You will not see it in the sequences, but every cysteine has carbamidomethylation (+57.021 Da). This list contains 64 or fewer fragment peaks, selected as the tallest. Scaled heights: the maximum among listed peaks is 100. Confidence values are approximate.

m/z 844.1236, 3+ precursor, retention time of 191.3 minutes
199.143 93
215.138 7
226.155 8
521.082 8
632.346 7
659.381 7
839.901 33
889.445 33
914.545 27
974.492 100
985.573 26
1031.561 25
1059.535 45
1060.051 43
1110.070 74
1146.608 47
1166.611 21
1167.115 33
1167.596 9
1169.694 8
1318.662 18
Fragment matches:
mz,ion
974.492,y18++
199.143,b2
1110.070,y21++
1146.608,y10
1059.535,y20++
889.445,y16++
1167.115,y22++ iso1
839.901,y15++
1166.611,y22++
1318.662,y12
632.346,y5
215.138,IT internal
Proposed sequence: VVITGLGIVSCLGN(deam)DKATVTENLR 0.85
PTMs: deamidation on N14 | Calculated mass: 2529.3472 Da | Precursor error: +0.7 ppm | Matched intensity: 76% | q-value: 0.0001 | Protein match: 3-oxoacyl-[acyl-carrier-protein] synthase 1 (fabB, Q88FC3) | Taxon: Pseudomonas putida | Observed mass: 2529.349 Da

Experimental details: Sample organism: Pseudomonas putida KT2440. The sample: strain: PaW85 (KT2440 isogenic); material: whole cells; genotype: truA deletion; medium: M9 glucose + casamino acids; time: mid-log phase. Digestion protease: trypsin. Mass spectrometer used: LTQ Orbitrap XL.